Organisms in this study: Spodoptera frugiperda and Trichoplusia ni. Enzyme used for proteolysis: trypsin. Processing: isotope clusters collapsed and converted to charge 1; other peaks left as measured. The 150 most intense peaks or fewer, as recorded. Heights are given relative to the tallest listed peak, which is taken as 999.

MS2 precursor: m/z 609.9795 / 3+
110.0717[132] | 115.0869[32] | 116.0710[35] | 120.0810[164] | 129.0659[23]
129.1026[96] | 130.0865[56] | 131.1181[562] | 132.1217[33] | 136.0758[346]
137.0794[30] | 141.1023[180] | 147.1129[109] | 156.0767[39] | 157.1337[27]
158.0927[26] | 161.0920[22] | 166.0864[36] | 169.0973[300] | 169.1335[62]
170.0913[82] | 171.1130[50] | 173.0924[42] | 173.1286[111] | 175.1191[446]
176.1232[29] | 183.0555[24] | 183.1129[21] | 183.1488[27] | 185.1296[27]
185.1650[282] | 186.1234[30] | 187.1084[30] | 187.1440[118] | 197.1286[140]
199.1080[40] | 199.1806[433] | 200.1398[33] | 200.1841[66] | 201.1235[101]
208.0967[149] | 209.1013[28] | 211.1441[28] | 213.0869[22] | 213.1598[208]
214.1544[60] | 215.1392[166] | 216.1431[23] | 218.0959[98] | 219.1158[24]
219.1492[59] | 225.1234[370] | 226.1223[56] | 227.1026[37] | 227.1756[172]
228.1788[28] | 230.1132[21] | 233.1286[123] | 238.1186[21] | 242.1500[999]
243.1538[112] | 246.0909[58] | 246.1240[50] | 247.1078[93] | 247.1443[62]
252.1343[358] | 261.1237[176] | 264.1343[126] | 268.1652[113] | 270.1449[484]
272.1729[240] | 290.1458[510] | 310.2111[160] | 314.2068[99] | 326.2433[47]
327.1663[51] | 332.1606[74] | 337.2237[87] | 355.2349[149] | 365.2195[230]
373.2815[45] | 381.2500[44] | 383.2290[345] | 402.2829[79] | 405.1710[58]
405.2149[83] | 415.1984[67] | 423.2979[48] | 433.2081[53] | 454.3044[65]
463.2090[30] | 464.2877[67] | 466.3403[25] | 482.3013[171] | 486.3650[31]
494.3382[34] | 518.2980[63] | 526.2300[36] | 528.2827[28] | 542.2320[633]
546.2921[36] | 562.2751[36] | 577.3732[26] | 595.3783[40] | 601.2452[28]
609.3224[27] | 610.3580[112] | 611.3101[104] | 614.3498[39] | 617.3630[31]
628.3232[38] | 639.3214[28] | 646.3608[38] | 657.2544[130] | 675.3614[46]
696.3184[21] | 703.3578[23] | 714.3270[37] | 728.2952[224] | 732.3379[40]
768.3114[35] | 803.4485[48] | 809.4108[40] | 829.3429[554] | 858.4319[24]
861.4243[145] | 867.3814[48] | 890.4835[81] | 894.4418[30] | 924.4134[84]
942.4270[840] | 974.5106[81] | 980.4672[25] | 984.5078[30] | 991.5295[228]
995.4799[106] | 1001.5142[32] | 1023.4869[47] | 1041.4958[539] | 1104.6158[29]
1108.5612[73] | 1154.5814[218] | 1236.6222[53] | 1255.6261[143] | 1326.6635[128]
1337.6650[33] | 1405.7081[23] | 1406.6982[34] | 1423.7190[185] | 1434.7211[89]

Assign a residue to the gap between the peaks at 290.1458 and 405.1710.
Gap: 115.0252 | Match: aspartate (D) | Residue mass: 115.0269

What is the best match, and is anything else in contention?
1. IQYPATLVLTADHDDR (confidence 0.99)

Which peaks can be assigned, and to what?
ion	m/z
imm. H	110.0717
imm. Y	136.0758
imm. Y isotope	137.0794
int(PA-28)	141.1023
y1-17	158.0927
int(PA)	169.0973
int(AT)	173.0924
y1	175.1191
y1 isotope	176.1232
int(LV-28)	185.1650
int(TL-28)	187.1440
int(TL-18)	197.1286
int(LV)	213.1598
a2	214.1544
int(TL)	215.1392
int(TL) isotope	216.1431
b2-17	225.1234
int(YP-28)	233.1286
b2	242.1500
b2 isotope	243.1538
int(PAT-18)	252.1343
int(YP)	261.1237
int(PAT)	270.1449
y2	290.1458
int(TLV)	314.2068
int(LVL)	326.2433
int(YPA)	332.1606
int(PATL)	383.2290
y3	405.1710
b3	405.2149
int(YPAT)	433.2081
y8-17(2+)	463.2090
y4	542.2320
int(PATLVL)	595.3783
y11(2+)	628.3232
y5	657.2544
y13-18(2+)	703.3578
y6	728.2952
y7	829.3429
y8-18	924.4134
y8	942.4270
y9-18	1023.4869
y9	1041.4958
y10	1154.5814
y11	1255.6261
y12	1326.6635
y13-18	1405.7081
y13-17	1406.6982
y13	1423.7190

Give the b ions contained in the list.
b2 and b3.

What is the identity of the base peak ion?
m/z 242.1500 corresponds to b2, i.e. the first 2 residues (IQ), charge 1+.

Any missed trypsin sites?
No, none.